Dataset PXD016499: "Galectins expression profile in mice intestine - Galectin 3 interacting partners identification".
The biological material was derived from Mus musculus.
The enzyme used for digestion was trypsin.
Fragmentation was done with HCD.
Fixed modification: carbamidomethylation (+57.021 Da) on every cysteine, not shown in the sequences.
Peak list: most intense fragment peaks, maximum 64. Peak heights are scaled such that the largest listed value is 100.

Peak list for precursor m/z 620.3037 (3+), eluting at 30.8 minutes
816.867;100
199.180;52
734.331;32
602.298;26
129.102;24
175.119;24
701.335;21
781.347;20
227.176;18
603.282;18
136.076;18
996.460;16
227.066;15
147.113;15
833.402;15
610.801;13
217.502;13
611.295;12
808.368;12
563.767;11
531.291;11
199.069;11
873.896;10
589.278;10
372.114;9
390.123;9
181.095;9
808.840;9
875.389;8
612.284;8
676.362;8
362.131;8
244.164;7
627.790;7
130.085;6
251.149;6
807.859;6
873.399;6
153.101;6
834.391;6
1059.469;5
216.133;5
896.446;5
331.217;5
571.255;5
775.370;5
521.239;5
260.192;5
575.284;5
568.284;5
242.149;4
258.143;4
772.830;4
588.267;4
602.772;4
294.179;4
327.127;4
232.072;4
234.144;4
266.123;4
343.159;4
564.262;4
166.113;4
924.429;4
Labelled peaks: 166.113 [y2(2+)] | 175.119 [y1] | 199.180 [a2] | 227.176 [b2] | 232.072 [int(AC)] | 266.123 [int(QH)] | 331.217 [y2] | 531.291 [y4] | 563.767 [y10(2+)] | 627.790 [y11(2+)] | 701.335 [y12(2+)] | 772.830 [y13-NH3(2+)] | 781.347 [y13(2+)] | 807.859 [y14-H2O(2+)] | 808.368 [y14-NH3(2+)] | 816.867 [y14(2+)] | 834.391 [b15-NH3(2+)] | 873.399 [y15(2+)] | 873.896 [y15(2+) isotope] | 924.429 [y8-NH3]
Best hit: LIACFQGQHGTDAERR (confidence 99%)
Mods: only the fixed ones
Chemical formula: C77H123N27O25S
Precursor mass error: -0.6 ppm
Share of listed intensity explained: 44%
Bonds covered: 9 of 15
Protein: Rho GTPase-activating protein 17 (Arhgap17, Q3UIA2)
Species: Mus musculus
Measured neutral mass: 1857.889 Da